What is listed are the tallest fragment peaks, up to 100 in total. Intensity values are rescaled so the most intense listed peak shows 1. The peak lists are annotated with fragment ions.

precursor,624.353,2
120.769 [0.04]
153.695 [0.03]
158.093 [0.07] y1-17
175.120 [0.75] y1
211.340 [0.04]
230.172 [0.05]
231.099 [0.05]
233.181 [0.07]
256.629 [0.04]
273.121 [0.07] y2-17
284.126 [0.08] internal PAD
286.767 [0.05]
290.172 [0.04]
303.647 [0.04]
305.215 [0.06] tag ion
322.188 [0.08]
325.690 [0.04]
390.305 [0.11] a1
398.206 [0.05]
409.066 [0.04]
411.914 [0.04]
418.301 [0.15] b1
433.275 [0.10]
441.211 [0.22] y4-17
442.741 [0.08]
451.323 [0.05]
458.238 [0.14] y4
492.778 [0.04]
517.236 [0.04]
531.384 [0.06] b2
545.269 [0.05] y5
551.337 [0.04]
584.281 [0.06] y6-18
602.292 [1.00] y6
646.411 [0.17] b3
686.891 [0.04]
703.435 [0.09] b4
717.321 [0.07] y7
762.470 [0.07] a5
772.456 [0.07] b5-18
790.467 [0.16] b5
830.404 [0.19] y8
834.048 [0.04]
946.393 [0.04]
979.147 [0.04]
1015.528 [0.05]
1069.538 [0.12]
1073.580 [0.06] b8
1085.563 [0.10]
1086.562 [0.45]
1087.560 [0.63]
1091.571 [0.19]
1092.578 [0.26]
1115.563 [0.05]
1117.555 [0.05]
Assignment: [+304.2071]-IIDGSPADR [firm]
Modified residues: a TMTpro tag on the N-terminus
Elemental formula: C47[13C]7H91N13[15N]2O18
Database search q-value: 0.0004
Observed mass: 1246.691 Da
Order not fixed by the main ion series: P6-D8

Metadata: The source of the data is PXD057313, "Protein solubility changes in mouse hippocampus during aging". The material is from Mus musculus. The study examines how protein solubility changes in the mouse hippocampus during aging, profiling soluble and insoluble protein fractions. Samples from different ages and fractions were labelled with 18-plex TMT, pooled, and fractionated by basic pH reverse phase chromatography, so each run holds all conditions. Sample conditions: run type: fraction series; material: hippocampus; fraction: 34. Proteolysis: trypsin. Instrument used: Orbitrap Exploris 480. Fragmentation used: HCD.